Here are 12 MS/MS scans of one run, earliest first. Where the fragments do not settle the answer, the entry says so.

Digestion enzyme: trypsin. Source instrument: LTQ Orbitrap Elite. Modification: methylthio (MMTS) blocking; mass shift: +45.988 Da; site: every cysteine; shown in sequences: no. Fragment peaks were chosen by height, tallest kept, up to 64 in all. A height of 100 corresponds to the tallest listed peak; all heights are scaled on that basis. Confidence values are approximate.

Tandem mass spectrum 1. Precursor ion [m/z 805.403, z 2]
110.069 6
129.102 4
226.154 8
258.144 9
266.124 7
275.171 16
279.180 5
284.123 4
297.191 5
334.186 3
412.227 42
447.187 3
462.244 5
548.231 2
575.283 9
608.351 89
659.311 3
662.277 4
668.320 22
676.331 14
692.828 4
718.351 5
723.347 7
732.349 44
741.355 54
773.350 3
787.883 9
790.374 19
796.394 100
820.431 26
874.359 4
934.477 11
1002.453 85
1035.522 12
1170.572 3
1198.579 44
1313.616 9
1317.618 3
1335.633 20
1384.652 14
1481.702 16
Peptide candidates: unidentified
Precursor neutral mass: 1608.791 Da

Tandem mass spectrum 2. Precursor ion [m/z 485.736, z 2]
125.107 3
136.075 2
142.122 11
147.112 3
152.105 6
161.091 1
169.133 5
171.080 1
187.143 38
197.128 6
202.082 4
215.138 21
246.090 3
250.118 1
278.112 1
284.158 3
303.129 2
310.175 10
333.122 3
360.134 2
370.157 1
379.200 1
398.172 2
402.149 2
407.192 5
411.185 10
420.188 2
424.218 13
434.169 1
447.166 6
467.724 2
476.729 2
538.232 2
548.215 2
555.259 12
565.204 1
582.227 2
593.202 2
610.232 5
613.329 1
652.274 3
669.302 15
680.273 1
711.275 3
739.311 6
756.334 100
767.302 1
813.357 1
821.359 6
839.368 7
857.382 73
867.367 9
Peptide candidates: {"LTSNMNYK": "very strong, 99%"}
Modified residues: none
Theoretical neutral mass: 969.4590 Da
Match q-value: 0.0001
Precursor neutral mass: 969.457 Da
Peak assignments: 147.112 -> y1, 310.175 -> y2, 424.218 -> y3, 555.259 -> y4, 669.302 -> y5, 756.334 -> y6, 857.382 -> y7, 215.138 -> b2, 407.192 -> y3-NH3, 538.232 -> y4-NH3, 652.274 -> y5-NH3, 739.311 -> y6-NH3, 370.157 -> y6-NH3^2, 839.368 -> y7-H2O, 420.188 -> y7-H2O^2, 197.128 -> b2-H2O, 284.158 -> b3-H2O, 187.143 -> a2, 476.729 -> parent-H2O^2, 202.082 -> int. SN, 246.090 -> int. NM, 250.118 -> int. NY-CO, 278.112 -> int. NY, 303.129 -> int. TSN, 333.122 -> int. SNM, 360.134 -> int. NMN, 434.169 -> int. TSNM, 447.166 -> int. SNMN, 136.075 -> immonium Y

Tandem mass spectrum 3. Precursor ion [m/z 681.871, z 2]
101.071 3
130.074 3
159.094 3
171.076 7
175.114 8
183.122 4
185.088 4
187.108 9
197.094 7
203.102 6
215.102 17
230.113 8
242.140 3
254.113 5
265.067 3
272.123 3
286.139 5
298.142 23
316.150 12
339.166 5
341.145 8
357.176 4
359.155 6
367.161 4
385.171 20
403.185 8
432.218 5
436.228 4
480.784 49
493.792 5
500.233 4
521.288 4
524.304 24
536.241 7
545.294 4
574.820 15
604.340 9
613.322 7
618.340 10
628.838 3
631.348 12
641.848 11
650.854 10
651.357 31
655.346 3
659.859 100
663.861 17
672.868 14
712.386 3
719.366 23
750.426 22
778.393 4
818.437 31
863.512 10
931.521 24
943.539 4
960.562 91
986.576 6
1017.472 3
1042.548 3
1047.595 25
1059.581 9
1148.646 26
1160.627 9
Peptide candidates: {"[+26.0157]-TSTSPIVKSFNR": "strong, 85%"}
Modified residues: an acetaldehyde adduct on the N-terminus
Theoretical neutral mass: 1361.7303 Da
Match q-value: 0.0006
Precursor neutral mass: 1361.727 Da
Peak assignments: 436.228 -> y3, 651.357 -> y5, 750.426 -> y6, 863.512 -> y7, 960.562 -> y8, 480.784 -> y8^2, 1047.595 -> y9, 524.304 -> y9^2, 1148.646 -> y10, 574.820 -> y10^2, 618.340 -> y11^2, 215.102 -> b2, 316.150 -> b3, 403.185 -> b4, 500.233 -> b5, 613.322 -> b6, 712.386 -> b7, 943.539 -> y8-NH3, 197.094 -> b2-H2O, 298.142 -> b3-H2O, 385.171 -> b4-H2O, 187.108 -> a2, 672.868 -> parent-H2O^2, 286.139 -> int. TSP

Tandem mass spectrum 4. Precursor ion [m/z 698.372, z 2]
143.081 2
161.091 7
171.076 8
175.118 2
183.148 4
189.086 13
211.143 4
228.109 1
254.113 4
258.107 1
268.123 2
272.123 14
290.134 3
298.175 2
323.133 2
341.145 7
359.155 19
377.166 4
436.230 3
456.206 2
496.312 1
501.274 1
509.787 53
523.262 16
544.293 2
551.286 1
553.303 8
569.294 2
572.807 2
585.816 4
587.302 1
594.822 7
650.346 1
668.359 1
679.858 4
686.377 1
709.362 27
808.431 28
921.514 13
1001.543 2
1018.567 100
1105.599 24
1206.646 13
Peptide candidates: no reliable match
Precursor neutral mass: 1394.729 Da

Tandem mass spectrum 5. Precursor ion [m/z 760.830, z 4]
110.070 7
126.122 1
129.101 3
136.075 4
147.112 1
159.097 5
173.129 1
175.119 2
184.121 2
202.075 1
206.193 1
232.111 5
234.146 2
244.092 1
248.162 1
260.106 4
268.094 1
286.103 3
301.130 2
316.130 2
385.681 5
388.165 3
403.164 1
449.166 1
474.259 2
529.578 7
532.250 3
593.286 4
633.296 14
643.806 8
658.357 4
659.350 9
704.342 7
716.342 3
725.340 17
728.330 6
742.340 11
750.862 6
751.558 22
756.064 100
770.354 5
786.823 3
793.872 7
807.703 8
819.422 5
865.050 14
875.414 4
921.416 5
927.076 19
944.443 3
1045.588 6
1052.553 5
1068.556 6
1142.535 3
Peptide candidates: {"QMWGDHGDYISYHYTGTGSLHTNQDR at M+1": "strong, 85%", "Q[+0.9840]MWGDHGDYISYHYTGTGSLHTNQDR": "very weak, 5%"}
Deamidation and a 13C precursor both add about 1 Da.
Modified residues: none
Theoretical neutral mass: 3038.3002 Da
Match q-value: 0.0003
Protein match: SAC domain-containing protein (POCTA_138.1.T0470155, A0A8S1UP48)
Precursor neutral mass: 3039.291 Da (M+1 peak)
Peak assignments for the first candidate: 175.119 -> y1, 532.250 -> y4, 633.296 -> y5, 770.354 -> y6, 385.681 -> y6^2, 593.286 -> y11^2, 643.806 -> y12^2, 725.340 -> y13^2, 793.872 -> y14^2, 529.578 -> y14^3, 875.414 -> y15^2, 260.106 -> b2, 716.342 -> y13-H2O^2, 786.823 -> b13-H2O^2, 232.111 -> a2, 388.165 -> int. SYH, 110.070 -> immonium H, 136.075 -> immonium Y

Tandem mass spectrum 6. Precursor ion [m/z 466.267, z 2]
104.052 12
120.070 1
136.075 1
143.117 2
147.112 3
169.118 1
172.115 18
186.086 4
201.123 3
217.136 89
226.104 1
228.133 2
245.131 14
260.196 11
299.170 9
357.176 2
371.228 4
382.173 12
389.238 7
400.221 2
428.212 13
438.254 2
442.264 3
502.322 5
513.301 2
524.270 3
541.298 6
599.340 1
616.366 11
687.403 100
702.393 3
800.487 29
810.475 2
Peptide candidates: {"MIANIELK": "very strong, 99%"}
Modified residues: none
Theoretical neutral mass: 930.5208 Da
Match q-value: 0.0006
Precursor neutral mass: 930.519 Da
Peak assignments: 147.112 -> y1, 260.196 -> y2, 389.238 -> y3, 502.322 -> y4, 616.366 -> y5, 687.403 -> y6, 800.487 -> y7, 245.131 -> b2, 371.228 -> y3-H2O, 599.340 -> y5-NH3, 217.136 -> a2, 186.086 -> int. AN, 228.133 -> int. NI, 299.170 -> int. IAN, 357.176 -> int. NIE, 428.212 -> int. ANIE, 104.052 -> immonium M

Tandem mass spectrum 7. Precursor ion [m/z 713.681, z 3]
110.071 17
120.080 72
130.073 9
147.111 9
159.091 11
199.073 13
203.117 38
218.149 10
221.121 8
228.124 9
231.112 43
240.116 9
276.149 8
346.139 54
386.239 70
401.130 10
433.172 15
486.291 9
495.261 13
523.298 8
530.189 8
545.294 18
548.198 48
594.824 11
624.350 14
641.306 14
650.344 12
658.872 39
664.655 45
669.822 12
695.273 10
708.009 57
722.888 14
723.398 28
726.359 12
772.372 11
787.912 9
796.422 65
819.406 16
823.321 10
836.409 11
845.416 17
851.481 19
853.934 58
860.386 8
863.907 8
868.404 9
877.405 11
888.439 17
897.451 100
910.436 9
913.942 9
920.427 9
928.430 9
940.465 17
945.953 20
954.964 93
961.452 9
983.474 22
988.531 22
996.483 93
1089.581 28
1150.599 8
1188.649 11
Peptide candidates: {"[+26.0157]-FGDSDFQQVTHQVTHPAAK": "strong, 85%"}
Modified residues: an acetaldehyde adduct on the N-terminus
Theoretical neutral mass: 2138.0181 Da
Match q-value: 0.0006
Protein match: Uncharacterized protein (POCTA_138.1.T0090058, A0A8S1SCR8)
Precursor neutral mass: 2138.021 Da
Peak assignments: 147.111 -> y1, 218.149 -> y2, 386.239 -> y4, 523.298 -> y5, 624.350 -> y6, 851.481 -> y8, 988.531 -> y9, 1089.581 -> y10, 545.294 -> y10^2, 1188.649 -> y11, 594.824 -> y11^2, 722.888 -> y13^2, 796.422 -> y14^2, 853.934 -> y15^2, 897.451 -> y16^2, 954.964 -> y17^2, 983.474 -> y18^2, 231.112 -> b2, 346.139 -> b3, 433.172 -> b4, 548.198 -> b5, 695.273 -> b6, 823.321 -> b7, 877.405 -> b15^2, 961.452 -> b17^2, 650.344 -> y12-NH3^2, 787.912 -> y14-NH3^2, 845.416 -> y15-NH3^2, 888.439 -> y16-H2O^2, 945.953 -> y17-H2O^2, 530.189 -> b5-H2O, 868.404 -> b15-H2O^2, 203.117 -> a2, 708.009 -> parent-NH3^3, 110.071 -> immonium H, 120.080 -> immonium F

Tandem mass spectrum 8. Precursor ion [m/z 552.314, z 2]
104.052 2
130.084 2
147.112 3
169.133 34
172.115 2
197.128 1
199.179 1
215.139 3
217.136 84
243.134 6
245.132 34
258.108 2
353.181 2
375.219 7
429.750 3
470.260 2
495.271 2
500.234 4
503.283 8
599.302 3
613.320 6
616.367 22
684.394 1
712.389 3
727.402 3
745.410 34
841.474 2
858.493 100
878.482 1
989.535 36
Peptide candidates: {"IMLELQEVK at M+1": "very strong, 99%"}
Modified residues: none
Theoretical neutral mass: 1101.6104 Da
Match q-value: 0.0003
Protein match: SAC domain-containing protein (POCTA_138.1.T0470155, A0A8S1UP48)
Precursor neutral mass: 1102.613 Da (M+1 peak)
Peak assignments: 147.112 -> y1, 503.283 -> y4, 616.367 -> y5, 745.410 -> y6, 858.493 -> y7, 429.750 -> y7^2, 989.535 -> y8, 495.271 -> y8^2, 245.132 -> b2, 130.084 -> y1-NH3, 727.402 -> y6-H2O, 841.474 -> y7-NH3, 217.136 -> a2, 215.139 -> int. LE-CO, 243.134 -> int. LE, 258.108 -> int. QE, 470.260 -> int. LQEV, 500.234 -> int. ELQE, 104.052 -> immonium M

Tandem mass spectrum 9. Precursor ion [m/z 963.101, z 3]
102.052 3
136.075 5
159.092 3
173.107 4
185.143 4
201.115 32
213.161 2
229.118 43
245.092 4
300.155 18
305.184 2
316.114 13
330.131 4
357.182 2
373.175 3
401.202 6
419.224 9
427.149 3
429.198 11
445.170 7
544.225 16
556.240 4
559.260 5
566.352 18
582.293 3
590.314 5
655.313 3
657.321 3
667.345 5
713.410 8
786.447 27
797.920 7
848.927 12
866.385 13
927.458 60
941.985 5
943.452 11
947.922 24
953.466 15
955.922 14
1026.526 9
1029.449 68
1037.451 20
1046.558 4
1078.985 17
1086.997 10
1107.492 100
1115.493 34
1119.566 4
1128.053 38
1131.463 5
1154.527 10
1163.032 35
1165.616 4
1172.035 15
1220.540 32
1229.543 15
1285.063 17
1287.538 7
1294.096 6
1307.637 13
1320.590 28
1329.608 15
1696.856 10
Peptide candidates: {"VEAEDLGIYYCFQGSHVPYTFGGGTK at M+3": "strong, 90%"}
Modified residues: only the fixed ones
Theoretical neutral mass: 2883.2884 Da
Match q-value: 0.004
Precursor neutral mass: 2886.281 Da (M+3 peak)
Peak assignments: 305.184 -> y3, 419.224 -> y5, 667.345 -> y7, 927.458 -> y9, 1026.526 -> y10, 582.293 -> y11^2, 1307.637 -> y13, 866.385 -> y16^2, 947.922 -> y17^2, 1029.449 -> y18^2, 229.118 -> b2, 300.155 -> b3, 429.198 -> b4, 544.225 -> b5, 401.202 -> a4, 316.114 -> int. AED, 330.131 -> int. EAE, 136.075 -> immonium Y

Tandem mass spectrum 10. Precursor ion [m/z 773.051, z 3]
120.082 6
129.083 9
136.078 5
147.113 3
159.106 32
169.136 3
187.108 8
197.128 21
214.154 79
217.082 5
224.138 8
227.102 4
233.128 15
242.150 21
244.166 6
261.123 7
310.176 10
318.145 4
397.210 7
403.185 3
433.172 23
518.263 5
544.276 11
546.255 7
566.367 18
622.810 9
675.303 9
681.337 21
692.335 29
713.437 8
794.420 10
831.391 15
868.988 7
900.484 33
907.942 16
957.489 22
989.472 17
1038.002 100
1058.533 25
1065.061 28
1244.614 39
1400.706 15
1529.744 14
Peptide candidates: {"QIPYGDIEGVWTYIHFSYK at M+1": "very strong, 99%"}
Modified residues: none
Theoretical neutral mass: 2315.1263 Da
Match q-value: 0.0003
Precursor neutral mass: 2316.131 Da (M+1 peak)
Peak assignments: 147.113 -> y1, 310.176 -> y2, 397.210 -> y3, 544.276 -> y4, 681.337 -> y5, 794.420 -> y6, 957.489 -> y7, 1058.533 -> y8, 1244.614 -> y9, 622.810 -> y9^2, 1400.706 -> y11, 1529.744 -> y12, 907.942 -> y15^2, 989.472 -> y16^2, 1038.002 -> y17^2, 242.150 -> b2, 692.335 -> y11-NH3^2, 224.138 -> b2-H2O, 214.154 -> a2, 233.128 -> int. PY-CO, 261.123 -> int. PY, 318.145 -> int. PYG, 433.172 -> int. PYGD, 546.255 -> int. PYGDI, 675.303 -> int. PYGDIE, 120.082 -> immonium F, 136.078 -> immonium Y

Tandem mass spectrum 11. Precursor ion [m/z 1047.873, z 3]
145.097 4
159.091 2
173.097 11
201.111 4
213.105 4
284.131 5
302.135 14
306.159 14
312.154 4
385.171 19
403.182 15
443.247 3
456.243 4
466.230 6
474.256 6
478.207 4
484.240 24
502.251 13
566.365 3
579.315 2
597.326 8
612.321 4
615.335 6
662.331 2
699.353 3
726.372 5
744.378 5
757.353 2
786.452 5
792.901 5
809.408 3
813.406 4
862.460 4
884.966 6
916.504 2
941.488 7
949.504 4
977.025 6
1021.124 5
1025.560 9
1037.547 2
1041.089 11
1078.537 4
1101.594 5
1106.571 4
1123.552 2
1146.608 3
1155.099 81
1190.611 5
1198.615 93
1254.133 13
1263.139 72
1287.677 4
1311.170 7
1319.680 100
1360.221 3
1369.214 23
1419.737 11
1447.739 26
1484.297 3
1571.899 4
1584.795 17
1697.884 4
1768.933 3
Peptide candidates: {"TAETVLESPM[+15.9949]LALAIHPLNSQVFAIGDMR at M+1": "strong, 90%", "TAETVLESP[+15.9949]MLALAIHPLNSQVFAIGDMR at M+1": "very weak, 5%"}
The fragments leave the site open.
Modified residues: oxidation on M10
Theoretical neutral mass: 3139.6046 Da
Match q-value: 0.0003
Protein match: WDHD1/CFT4 second beta-propeller domain-containing protein (POCTA_138.1.T1440016, A0A8S1Y3V6)
Precursor neutral mass: 3140.597 Da (M+1 peak)
Peak assignments for the first candidate: 306.159 -> y2, 478.207 -> y4, 662.331 -> y6, 809.408 -> y7, 1123.552 -> y10, 1447.739 -> y13, 1584.795 -> y14, 792.901 -> y14^2, 1697.884 -> y15, 1768.933 -> y16, 884.966 -> y16^2, 977.025 -> y18^2, 302.135 -> b3, 403.182 -> b4, 502.251 -> b5, 615.335 -> b6, 744.378 -> b7, 1146.608 -> y21-H2O^2, 1190.611 -> y22-NH3^2, 1311.170 -> y24-H2O^2, 385.171 -> b4-H2O, 484.240 -> b5-H2O, 597.326 -> b6-H2O, 726.372 -> b7-H2O, 813.406 -> b8-H2O, 145.097 -> a2, 474.256 -> a5

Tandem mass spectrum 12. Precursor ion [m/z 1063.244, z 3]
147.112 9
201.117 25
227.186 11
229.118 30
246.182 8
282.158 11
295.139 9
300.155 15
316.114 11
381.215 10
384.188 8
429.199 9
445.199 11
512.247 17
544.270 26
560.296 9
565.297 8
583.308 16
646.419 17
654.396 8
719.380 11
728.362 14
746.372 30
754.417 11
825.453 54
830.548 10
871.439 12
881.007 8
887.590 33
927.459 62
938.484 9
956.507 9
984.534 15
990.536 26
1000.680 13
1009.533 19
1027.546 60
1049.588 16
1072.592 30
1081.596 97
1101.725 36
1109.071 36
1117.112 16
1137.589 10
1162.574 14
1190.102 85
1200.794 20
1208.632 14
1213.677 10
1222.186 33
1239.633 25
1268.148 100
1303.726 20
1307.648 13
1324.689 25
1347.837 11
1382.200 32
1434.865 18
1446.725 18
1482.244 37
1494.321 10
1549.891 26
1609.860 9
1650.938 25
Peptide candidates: no reliable match
Precursor neutral mass: 3186.710 Da